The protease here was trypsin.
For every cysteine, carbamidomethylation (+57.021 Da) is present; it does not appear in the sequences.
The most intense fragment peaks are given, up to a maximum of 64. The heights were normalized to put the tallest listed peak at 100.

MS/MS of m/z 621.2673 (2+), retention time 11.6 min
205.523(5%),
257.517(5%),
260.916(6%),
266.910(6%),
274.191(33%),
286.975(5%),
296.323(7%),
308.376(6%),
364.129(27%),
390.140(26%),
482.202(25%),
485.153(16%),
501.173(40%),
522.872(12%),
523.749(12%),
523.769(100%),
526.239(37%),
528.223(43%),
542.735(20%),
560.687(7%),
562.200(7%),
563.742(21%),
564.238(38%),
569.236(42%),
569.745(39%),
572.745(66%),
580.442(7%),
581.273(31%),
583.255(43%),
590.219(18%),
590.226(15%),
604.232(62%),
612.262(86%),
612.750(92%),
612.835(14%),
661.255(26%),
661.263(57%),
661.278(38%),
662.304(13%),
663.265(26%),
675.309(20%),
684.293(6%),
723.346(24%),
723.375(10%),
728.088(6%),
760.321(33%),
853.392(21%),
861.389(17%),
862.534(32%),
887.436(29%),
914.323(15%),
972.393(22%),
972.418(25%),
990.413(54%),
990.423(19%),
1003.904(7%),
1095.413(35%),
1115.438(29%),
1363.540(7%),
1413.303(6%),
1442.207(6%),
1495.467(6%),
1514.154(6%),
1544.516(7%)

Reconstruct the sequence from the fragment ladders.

Precursor (2+) at m/z 621.2673: neutral mass 1240.520 Da.

The y series is read from the C-terminus and starts from water plus a proton (19.018):
y ion 390.140: +371.122 = an unassigned stretch
y ion 590.219: +200.079 = a gap that may be A + E (this step gives no order)
y ion 661.255: +71.036 = A
y ion 760.321: +99.066 = V
y ion 990.423: +230.102 = a gap that may be E + T, or M + V (this step gives no order)
Gap between the last y ion and the whole peptide (MH+): 251.10 = a gap that may be H + N (this step gives no order)

b ions, from the N-terminus, starting at a proton (1.007):
b ion 482.202: +481.195 = an unassigned stretch
b ion 581.273: +99.071 = V
b ion 723.346: +142.073 = maybe A + A
b ion 1095.413: +372.067 = an unassigned stretch
From: last b ion; to: whole peptide (MH+ - H2O); difference: 128.10 = K

Between the cleavages of b 723.346 and y 590.219, by the precursor mass: 71.03 = A
Between the cleavages of b 723.346 and y 390.140, by the precursor mass: 129.05 = E
Between the cleavages of b 1095.413 and y 390.140, by the precursor mass: 243.02 = Y(+79.97)

Result: <251.10><230.102>VAAEY(+79.97)K, incomplete where a mass is shown.

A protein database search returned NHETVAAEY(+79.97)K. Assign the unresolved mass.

- NH: calculated 251.102, observed 251.10
- ET: calculated 230.090, observed 230.102
Its calculated mass is 1240.513 Da, and the precursor gives 1240.520.

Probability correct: 0.99
Assigned peaks: 364.129: b3-NH3+; 390.140: y2+; 482.202: b4+; 501.173: y3-H2O+; 564.238: y9++; 581.273: b5+; 590.219: y4+; 612.262: precursor-H2O++; 612.750: precursor-NH3++; 661.255: y5+; 723.346: b7+; 760.321: y6+; 861.389: y7+; 972.418: y8-H2O+; 990.423: y8+; 1095.413: b9+